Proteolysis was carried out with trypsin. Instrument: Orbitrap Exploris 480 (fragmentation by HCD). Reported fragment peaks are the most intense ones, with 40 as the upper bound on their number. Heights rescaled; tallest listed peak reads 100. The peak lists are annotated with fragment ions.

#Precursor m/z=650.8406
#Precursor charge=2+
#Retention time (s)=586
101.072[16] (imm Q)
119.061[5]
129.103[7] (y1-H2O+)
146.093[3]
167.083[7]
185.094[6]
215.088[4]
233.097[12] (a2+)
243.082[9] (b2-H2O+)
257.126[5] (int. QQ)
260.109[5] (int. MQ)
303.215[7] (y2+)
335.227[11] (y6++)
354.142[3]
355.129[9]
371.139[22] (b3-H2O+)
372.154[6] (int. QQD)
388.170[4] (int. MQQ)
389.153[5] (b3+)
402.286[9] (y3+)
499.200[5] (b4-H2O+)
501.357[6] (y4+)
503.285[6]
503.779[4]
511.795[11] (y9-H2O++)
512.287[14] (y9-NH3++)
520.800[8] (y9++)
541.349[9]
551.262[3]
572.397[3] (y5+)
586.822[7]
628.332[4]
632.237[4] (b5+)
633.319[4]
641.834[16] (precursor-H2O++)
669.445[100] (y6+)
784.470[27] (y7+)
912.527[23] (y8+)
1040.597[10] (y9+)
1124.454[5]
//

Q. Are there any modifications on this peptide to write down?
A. No, nothing to report.

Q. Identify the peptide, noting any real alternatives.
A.
  EMQQDPAVVRK, probability 99%